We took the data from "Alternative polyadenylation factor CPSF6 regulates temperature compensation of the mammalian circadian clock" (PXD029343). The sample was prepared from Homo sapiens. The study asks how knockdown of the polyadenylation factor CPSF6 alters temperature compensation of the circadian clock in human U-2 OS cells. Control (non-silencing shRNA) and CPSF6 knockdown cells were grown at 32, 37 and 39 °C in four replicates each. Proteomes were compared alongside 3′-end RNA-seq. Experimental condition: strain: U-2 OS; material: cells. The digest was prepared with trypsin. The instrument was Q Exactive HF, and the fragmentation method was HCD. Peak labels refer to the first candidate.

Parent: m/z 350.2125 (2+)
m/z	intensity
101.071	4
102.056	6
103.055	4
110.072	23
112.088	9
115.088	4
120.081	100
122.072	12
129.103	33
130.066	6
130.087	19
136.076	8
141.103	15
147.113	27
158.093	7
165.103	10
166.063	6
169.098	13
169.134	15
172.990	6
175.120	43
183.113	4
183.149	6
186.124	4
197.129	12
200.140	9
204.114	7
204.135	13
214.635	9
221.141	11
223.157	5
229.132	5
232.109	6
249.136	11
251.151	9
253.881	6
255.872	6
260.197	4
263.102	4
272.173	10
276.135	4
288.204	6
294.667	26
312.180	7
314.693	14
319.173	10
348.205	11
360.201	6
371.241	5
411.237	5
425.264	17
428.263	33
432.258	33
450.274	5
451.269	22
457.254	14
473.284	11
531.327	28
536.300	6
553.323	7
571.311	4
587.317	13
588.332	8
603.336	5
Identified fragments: y1 175.12, y3 319.17, y4 432.26, y5 531.33, y6++ 314.69, b2 169.10, y1-NH3 158.09, b5-H2O 450.27, a2 141.10, imm. R-NH3 112.09
Best hit: APVLSGR (0.98)
Modified residues: none; Calculated mass: 698.4075 Da; Explained intensity: 22%; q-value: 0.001; Protein: Ras-associated and pleckstrin homology domains-containing protein 1 (RAPH1, Q70E73); Protein positions: 1050-1056; Species: Homo sapiens; Measured neutral mass: 698.410 Da; Residues whose order the peaks leave open: S5-G6